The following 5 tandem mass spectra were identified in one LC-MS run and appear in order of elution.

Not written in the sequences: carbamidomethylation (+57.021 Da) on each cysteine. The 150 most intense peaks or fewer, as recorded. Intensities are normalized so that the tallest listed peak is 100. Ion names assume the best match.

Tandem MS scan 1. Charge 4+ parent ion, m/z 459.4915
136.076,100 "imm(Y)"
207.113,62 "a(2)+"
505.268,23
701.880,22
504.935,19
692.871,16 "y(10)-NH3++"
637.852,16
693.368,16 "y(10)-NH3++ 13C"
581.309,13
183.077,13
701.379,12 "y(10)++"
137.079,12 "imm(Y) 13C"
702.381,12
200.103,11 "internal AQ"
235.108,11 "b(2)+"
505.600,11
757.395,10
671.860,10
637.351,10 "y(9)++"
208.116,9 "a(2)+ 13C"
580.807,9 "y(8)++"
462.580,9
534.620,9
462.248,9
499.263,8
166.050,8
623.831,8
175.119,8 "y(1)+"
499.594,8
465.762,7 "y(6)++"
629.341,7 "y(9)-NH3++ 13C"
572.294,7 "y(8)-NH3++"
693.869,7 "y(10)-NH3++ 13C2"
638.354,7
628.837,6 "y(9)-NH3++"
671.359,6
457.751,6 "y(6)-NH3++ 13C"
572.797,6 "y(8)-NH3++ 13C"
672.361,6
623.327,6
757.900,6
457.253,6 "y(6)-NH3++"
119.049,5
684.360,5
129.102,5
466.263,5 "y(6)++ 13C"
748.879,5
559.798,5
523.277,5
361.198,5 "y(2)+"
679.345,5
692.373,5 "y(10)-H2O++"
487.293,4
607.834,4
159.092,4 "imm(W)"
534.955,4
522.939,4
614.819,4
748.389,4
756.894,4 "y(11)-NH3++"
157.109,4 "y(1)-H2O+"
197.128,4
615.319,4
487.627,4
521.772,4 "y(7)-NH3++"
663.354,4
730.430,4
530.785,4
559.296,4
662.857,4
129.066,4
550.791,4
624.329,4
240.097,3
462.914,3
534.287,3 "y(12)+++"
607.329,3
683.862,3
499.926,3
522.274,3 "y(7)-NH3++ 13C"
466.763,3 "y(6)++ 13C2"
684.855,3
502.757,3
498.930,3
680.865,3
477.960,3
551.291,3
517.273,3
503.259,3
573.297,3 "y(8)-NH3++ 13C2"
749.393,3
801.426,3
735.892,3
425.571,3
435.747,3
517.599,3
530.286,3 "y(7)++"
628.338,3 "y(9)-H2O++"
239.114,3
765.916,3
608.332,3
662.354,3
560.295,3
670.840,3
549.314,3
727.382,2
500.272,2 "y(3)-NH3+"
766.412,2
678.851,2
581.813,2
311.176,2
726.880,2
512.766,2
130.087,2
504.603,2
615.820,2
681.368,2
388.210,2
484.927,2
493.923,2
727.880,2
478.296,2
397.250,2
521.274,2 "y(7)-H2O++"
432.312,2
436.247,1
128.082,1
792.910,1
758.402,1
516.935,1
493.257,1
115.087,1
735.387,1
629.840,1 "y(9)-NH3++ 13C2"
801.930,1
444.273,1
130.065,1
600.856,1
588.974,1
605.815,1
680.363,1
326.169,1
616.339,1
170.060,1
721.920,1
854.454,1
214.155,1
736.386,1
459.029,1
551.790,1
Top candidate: AYAQQLTEWARRWR
Confidence in the match: 99%
PTMs: none; Molecular formula: C83H123N27O21; Precursor mass error: -1.0 ppm; Bond coverage: 8 of 13; Taxon: Homo sapiens

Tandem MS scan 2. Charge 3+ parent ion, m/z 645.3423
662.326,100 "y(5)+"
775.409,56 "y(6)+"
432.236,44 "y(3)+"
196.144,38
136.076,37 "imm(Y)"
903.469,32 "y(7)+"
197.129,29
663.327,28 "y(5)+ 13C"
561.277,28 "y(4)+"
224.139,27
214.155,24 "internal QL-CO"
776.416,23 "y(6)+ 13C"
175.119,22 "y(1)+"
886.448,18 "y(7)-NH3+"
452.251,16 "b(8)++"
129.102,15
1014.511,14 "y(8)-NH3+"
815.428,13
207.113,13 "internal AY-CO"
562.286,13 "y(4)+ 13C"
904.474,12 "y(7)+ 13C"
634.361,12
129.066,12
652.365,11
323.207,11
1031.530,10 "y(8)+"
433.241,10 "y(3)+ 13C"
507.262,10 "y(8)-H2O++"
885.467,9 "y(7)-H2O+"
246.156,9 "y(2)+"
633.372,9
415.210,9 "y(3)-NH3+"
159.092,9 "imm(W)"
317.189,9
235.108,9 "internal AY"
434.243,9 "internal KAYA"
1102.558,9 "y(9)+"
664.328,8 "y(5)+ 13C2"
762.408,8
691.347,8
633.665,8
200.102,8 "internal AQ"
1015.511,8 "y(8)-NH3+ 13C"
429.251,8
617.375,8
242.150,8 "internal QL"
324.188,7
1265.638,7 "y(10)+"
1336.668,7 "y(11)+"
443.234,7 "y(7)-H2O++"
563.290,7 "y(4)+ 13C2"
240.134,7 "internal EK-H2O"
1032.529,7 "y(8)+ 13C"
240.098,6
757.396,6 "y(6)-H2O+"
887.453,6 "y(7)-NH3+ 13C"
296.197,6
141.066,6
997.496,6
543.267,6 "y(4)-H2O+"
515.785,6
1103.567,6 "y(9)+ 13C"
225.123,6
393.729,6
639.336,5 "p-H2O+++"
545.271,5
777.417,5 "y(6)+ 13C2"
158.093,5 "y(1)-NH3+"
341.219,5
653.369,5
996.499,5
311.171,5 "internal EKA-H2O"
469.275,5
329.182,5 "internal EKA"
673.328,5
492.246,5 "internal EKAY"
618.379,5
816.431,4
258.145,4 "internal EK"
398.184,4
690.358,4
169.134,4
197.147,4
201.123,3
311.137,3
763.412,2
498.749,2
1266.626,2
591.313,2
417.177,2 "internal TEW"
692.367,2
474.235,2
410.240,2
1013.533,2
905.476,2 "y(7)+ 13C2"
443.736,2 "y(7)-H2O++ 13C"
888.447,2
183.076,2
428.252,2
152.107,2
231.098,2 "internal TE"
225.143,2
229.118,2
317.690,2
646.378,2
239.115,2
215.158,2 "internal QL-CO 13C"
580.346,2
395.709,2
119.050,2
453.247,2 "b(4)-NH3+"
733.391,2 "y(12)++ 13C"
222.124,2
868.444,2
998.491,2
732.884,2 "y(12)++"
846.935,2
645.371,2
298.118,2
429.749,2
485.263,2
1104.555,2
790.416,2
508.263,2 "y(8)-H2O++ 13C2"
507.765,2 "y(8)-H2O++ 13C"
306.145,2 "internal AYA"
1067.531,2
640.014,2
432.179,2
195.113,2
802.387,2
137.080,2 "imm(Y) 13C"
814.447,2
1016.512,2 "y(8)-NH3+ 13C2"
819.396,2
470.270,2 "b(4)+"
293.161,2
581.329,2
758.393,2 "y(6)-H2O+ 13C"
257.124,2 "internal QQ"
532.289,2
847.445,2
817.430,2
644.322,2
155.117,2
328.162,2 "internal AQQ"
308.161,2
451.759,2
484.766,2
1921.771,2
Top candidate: ARIEKAYAQQLTEWAR
Confidence in the match: 90%
PTMs: none; Molecular formula: C86H136N26O25; Precursor mass error: -6.2 ppm; Bond coverage: 12 of 15; Taxon: Homo sapiens

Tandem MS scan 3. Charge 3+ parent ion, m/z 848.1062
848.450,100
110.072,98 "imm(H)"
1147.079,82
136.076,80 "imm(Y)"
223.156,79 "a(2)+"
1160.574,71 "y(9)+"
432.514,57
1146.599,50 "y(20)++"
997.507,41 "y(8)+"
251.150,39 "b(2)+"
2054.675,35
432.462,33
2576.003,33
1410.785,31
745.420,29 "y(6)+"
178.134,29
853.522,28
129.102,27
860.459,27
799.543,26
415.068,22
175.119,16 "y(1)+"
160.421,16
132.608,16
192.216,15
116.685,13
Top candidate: HLDLSNVAGYKAIYHDLEQSIR
Confidence in the match: 90%
PTMs: none; Molecular formula: C113H176N32O35; Precursor mass error: -0.3 ppm; Bond coverage: 5 of 21; Taxon: Homo sapiens

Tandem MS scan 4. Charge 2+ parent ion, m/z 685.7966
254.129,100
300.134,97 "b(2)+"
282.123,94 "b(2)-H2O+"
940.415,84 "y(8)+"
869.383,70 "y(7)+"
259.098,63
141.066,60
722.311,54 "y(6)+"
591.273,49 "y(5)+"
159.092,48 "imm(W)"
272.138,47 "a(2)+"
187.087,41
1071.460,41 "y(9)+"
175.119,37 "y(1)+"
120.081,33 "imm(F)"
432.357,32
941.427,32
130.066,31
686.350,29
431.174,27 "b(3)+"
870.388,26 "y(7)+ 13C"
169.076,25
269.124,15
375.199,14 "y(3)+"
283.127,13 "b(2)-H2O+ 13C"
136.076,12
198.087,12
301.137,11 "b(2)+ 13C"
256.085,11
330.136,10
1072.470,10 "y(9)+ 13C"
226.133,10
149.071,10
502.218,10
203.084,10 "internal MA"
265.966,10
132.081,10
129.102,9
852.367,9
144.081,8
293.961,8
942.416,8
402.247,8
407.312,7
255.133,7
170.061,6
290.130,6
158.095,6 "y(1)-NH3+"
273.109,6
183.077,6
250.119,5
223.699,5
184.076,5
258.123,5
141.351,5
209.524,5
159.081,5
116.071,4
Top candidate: (+42.01)-AWMAFMSEAER
Confidence in the match: 99%
PTMs: acetylation on the N-terminus; Molecular formula: C60H87N15O18S2; Precursor mass error: -0.6 ppm; Bond coverage: 7 of 10; Taxon: Homo sapiens

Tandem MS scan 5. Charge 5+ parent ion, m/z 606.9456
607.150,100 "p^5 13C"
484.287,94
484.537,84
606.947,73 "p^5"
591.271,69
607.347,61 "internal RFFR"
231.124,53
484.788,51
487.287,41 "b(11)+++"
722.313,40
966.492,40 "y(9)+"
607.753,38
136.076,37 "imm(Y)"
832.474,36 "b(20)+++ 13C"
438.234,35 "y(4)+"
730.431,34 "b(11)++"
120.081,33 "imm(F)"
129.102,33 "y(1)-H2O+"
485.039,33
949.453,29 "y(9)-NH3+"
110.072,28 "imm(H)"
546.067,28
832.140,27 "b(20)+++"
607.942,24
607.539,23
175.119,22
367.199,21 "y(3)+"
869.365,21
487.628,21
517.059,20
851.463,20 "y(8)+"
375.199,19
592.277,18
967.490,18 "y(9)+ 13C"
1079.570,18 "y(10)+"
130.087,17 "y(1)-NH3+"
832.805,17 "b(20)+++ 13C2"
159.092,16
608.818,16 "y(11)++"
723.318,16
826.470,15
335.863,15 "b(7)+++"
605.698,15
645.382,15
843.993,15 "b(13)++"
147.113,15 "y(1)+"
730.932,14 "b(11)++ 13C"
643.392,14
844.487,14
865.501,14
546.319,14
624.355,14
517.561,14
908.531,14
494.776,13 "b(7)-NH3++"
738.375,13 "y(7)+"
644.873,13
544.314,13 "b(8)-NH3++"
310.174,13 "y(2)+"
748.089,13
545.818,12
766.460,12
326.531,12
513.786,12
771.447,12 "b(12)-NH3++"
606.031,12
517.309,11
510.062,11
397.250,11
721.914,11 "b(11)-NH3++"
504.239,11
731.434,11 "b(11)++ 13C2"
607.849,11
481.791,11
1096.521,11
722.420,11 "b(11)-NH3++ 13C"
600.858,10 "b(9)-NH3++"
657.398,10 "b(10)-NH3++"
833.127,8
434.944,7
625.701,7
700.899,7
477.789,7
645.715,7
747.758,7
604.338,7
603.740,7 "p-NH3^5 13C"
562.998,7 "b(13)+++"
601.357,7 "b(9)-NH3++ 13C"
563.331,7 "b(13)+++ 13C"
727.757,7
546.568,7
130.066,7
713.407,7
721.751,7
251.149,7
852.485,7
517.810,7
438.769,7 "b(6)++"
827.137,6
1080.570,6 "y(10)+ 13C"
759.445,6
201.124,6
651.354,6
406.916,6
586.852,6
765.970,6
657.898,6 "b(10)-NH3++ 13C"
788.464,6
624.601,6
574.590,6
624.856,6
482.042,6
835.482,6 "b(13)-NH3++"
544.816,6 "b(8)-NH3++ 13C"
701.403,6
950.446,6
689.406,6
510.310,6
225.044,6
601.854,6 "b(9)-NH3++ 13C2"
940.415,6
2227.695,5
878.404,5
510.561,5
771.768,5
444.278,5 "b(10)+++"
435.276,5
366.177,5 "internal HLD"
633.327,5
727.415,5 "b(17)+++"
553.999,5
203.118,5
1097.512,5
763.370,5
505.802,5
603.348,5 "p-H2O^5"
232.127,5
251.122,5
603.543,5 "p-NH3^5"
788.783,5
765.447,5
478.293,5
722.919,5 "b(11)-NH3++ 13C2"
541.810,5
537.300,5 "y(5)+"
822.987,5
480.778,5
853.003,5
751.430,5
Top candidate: RLRFFREVLLEVQKHLDLSNVAGYK
Confidence in the match: 99%
PTMs: none; Molecular formula: C139H224N40O36; Precursor mass error: -0.4 ppm; Bond coverage: 15 of 24; Taxon: Homo sapiens

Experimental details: Species sampled: Homo sapiens. Proteolysis was carried out with trypsin. Note that fragmentation was by HCD.